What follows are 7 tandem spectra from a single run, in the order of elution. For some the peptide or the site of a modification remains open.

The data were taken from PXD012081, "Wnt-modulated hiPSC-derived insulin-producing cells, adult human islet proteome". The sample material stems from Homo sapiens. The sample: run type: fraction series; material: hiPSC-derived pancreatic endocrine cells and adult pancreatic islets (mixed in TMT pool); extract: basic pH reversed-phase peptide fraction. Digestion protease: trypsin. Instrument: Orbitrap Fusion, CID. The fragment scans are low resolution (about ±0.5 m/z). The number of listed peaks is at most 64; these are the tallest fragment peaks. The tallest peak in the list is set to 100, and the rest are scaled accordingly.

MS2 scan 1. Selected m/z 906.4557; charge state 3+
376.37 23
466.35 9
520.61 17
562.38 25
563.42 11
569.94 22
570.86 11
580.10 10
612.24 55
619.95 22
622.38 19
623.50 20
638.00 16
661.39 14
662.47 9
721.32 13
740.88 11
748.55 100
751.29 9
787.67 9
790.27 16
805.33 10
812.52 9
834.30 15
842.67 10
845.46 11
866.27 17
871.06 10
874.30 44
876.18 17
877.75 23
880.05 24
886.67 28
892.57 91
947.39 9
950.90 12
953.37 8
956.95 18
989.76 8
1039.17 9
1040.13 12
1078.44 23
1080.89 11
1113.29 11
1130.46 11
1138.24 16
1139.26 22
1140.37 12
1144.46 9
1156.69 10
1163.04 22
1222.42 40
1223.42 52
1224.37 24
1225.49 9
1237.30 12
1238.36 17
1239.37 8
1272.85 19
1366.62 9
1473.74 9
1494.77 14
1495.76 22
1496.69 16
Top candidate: (+229.16)-DGSC(+57.02)GVAYVVQ(+0.98)EPGDYEVSVK(+229.16) (prob. 80%) / (+229.16)-DGSC(+57.02)GVAYVVQEPGDYEVSVK(+229.16) via the M+1 peak (prob. 5%)
Peak assignments for the leading candidate: 748.55 b12^2 | 612.24 y9^2 | 874.30 b15-H2O^2 | 1222.42 y9 | 562.38 y3 | 1078.44 b18^2 | 376.37 y1 | 1495.76 b12 | 956.95 y15^2 | 790.27 y12^2 or y5 | 1496.69 b12 iso1 | 661.39 y4 | 740.88 y11^2 | 563.42 y3 iso1 | 805.33 b6 | 1366.62 b11 | 953.37 y6

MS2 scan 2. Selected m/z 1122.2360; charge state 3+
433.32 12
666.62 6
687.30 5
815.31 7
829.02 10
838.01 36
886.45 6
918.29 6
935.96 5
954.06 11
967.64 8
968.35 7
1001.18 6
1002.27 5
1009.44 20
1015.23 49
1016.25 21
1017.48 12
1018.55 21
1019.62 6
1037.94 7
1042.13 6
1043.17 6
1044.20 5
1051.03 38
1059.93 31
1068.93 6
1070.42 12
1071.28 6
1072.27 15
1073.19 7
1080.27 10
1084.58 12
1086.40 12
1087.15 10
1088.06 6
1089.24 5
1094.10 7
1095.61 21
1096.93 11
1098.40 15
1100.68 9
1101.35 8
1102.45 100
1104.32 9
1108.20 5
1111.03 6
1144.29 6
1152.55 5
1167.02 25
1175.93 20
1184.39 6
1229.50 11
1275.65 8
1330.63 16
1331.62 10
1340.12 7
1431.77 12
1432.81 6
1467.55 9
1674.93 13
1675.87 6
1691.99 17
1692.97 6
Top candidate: (+229.16)-K(+229.16)LADNTDDETLTEEWTLDQPVSQTR via the M+1 peak (prob. 45%) / (+229.16)-K(+229.16)LADN(+0.98)TDDETLTEEWTLDQPVSQTR (prob. 25%)
Peak assignments for the leading candidate: 838.01 b11^2 | 1330.63 y11 | 1674.93 b11 | 1084.58 b6-NH3 | 815.31 y7 | 886.45 b4 | 1675.87 b11 iso1 | 687.30 y6

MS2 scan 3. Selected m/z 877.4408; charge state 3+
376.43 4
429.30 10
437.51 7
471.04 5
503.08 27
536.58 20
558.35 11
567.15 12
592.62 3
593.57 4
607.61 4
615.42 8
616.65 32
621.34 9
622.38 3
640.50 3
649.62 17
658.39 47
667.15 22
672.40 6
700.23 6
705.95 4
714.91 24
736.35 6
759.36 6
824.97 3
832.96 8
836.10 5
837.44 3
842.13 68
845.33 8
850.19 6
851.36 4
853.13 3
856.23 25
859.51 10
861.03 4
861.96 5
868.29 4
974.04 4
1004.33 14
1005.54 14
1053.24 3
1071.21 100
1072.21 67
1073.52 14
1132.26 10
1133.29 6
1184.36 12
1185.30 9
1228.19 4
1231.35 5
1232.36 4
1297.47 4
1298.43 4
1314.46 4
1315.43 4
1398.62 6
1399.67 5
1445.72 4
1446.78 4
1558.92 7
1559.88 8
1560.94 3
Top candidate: (+229.16)-AQWGSNMQVTLIPTHDSEVMR via the M+1 peak (prob. 80%) / (+229.16)-AQWGSNMQ(+0.98)VTLIPTHDSEVMR (prob. 5%)
Peak assignments for the leading candidate: 1071.21 y9 | 1072.21 y9 iso1 | 616.65 b9^2 | 856.23 y7-NH3 or b6-NH3 | 667.15 b10^2 | 536.58 y9^2 or y14-H2O^3 | 649.62 y11^2 | 1004.33 b7 | 1184.36 y10 | 429.30 b2 | 1132.26 b8 | 1185.30 y10 iso1 | 621.34 y5 | 615.42 b3 | 845.33 a6 | 736.35 y6 | 1133.29 b8 iso1 | 759.36 b5 | 1398.62 y12 | 1399.67 y12 iso1 | 1231.35 b9 | 1297.47 y11 | 1446.78 b11 iso1 | 1228.19 b20^2 | 1445.72 b11 | 1298.43 y11 iso1 | 1232.36 b9 iso1 | 592.62 y10^2 | 622.38 y5 iso1

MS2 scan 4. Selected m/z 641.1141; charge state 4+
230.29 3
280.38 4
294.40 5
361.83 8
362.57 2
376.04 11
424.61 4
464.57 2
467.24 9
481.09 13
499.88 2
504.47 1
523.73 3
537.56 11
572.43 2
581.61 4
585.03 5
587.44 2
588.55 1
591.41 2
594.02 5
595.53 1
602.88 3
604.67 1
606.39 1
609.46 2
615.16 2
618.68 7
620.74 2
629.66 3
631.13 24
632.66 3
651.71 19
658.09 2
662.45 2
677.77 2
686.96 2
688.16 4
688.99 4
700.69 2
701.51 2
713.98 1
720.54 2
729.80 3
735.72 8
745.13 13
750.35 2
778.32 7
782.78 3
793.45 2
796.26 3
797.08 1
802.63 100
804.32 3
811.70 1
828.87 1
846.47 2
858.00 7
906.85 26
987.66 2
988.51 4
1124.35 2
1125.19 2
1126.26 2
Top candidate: no reliable match

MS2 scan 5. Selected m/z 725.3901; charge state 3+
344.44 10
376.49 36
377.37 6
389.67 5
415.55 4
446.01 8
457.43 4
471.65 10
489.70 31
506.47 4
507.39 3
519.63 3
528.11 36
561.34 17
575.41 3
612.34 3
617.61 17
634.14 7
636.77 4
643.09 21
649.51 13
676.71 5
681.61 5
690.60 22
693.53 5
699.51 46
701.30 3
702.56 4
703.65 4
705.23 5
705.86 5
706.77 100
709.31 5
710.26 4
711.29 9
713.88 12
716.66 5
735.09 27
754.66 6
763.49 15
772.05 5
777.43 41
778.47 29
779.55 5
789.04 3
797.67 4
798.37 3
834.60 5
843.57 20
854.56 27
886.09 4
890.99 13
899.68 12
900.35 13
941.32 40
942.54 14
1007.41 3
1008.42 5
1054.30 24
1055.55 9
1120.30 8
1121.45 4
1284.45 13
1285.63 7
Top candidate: (+229.16)-LYSN(+0.98)AYLNDLAGC(+57.02)IK(+229.16) (prob. 55%) / (+229.16)-LYSNAYLN(+0.98)DLAGC(+57.02)IK(+229.16) (prob. 40%)
Peak assignments for the leading candidate: 706.77 y4 | 699.51 b10^2 | 777.43 y5 | 376.49 y1 | 528.11 b7^2 | 489.70 y2 | 735.09 b11^2 | 690.60 b4-H2O or b10-H2O^2 | 643.09 b9^2 | 843.57 b13^2 | 763.49 b12^2 | 900.35 b14^2 | 649.51 y3 | 446.01 y6^2 | 754.66 b12-H2O^2 | 377.37 y1 iso1 | 506.47 b2 | 575.41 b3-H2O

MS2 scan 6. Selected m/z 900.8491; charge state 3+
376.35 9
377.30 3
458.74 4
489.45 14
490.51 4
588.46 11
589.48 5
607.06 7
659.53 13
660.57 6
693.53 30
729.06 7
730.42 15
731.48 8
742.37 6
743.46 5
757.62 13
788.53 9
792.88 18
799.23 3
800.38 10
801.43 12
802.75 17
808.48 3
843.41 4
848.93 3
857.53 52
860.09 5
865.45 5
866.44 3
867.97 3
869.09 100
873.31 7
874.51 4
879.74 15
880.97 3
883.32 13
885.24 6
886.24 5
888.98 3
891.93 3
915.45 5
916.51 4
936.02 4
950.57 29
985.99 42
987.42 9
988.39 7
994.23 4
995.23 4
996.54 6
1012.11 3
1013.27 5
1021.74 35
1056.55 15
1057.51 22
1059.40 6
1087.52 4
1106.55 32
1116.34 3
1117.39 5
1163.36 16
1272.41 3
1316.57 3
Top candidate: (+229.16)-K(+229.16)SQ(+0.98)LPAEGDAGAEWAAAVLK(+229.16) (prob. 90%)
Theoretical neutral mass: 2699.5103 Da; Mass error: +5.6 ppm; Explained intensity: 55%; Bond coverage: 11 of 19
Peak assignments: 857.53 b13^2 | 985.99 b15^2 | 1021.74 b16^2 | 1106.55 b18^2 | 693.53 b9^2 | 950.57 b14^2 | 1057.51 y19^2 or b17^2 | 792.88 b12^2 | 1163.36 b19^2 | 730.42 y5 | 489.45 y2 | 659.53 y4 | 757.62 b11^2 | 801.43 y6 | 588.46 y3 | 376.35 y1 | 987.42 y7 | 731.48 y5 iso1 | 729.06 b10^2 | 660.57 y4 iso1 | 589.48 y3 iso1 | 490.51 y2 iso1 | 377.30 y1 iso1

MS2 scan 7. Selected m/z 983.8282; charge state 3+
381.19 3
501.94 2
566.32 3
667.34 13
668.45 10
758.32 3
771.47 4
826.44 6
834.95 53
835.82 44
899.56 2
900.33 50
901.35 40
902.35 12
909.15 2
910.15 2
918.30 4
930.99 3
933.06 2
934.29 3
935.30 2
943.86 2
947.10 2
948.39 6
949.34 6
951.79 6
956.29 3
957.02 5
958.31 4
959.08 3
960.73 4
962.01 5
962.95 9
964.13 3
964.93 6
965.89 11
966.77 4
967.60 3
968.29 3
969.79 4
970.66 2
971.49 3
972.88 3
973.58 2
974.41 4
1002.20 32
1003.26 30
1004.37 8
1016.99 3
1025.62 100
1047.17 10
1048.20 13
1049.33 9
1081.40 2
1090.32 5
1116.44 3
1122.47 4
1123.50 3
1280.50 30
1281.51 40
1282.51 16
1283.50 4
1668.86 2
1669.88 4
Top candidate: (+229.16)-LLDSLEPPGEPGPSTNIPEN(+0.98)DTVDGR (prob. 15%) / (+229.16)-LLDSLEPPGEPGPSTNIPENDTVDGR via the M+1 peak (prob. 10%) / (+229.16)-LLDSLEPPGEPGPSTN(+0.98)IPENDTVDGR (prob. 10%)
Peak assignments for the leading candidate: 1025.62 y20^2 | 834.95 y16^2 | 900.33 b6 | 1280.50 b10 | 964.93 b17-H2O^2 | 771.47 b5 | 758.32 y14^2 | 1116.44 y10